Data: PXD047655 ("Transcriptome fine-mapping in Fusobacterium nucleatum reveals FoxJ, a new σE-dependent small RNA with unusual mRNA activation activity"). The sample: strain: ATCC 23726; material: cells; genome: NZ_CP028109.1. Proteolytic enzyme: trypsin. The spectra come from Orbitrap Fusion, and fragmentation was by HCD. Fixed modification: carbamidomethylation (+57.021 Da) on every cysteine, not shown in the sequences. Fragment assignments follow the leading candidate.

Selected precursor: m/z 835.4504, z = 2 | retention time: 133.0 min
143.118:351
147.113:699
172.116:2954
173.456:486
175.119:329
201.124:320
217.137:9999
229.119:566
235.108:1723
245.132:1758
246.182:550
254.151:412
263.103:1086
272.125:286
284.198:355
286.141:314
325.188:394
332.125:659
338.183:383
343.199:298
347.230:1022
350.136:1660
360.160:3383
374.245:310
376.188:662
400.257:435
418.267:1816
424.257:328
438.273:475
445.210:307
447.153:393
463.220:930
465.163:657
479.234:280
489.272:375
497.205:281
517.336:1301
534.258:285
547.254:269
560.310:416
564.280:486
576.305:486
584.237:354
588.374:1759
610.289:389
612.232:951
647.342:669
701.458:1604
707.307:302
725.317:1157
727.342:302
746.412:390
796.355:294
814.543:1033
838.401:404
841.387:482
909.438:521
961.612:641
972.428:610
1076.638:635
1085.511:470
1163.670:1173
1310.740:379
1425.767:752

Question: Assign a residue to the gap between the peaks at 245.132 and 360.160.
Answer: The two peaks differ by 115.028; this matches aspartate (D), residue mass 115.027.

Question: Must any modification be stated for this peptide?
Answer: No, there is none to report.

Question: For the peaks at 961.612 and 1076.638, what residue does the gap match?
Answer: Observed difference: 115.026. Matching residue: aspartate (D). Residue mass: 115.027.

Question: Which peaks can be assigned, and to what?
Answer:
* 147.113 = y1 +K
* 246.182 = y2 +V
* 347.230 = y3 +T
* 418.267 = y4 +A
* 517.336 = y5 +V
* 588.374 = y6 +A
* 701.458 = y7 +I
* 814.543 = y8 +I
* 961.612 = y9 +F
* 1076.638 = y10 +D
* 1163.670 = y11 +S
* 1310.740 = y12 +F
* 1425.767 = y13 +D
* 245.132 = b2 +MI
* 360.160 = b3 +D
* 400.257 = y4-H2O
* 217.137 = a2
* 201.124 = internal TV
* 229.119 = internal ID
* 235.108 = internal FS
* 263.103 = internal DF
* 284.198 = internal IAV
* 332.125 = internal DFS-H2O
* 343.199 = internal AVAT
* 350.136 = internal DFS
* 374.245 = internal FII
* 376.188 = internal IDF
* 463.220 = internal IDFS
* 465.163 = internal DFSD
* 489.272 = internal DFII
* 497.205 = internal FSDF

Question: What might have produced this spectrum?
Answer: MIDFSDFIIAVATVK, almost certain

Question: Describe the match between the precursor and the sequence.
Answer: By calculation the m/z is 835.4471, which means an error of +3.9 ppm.

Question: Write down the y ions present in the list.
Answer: y1, y2, y3, y4, y5, y6, y7, y8, y9, y10, y11, y12 and y13.

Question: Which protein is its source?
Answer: CBS domain protein (HMPREF0397_1783, D5REZ8), residues 72 to 86.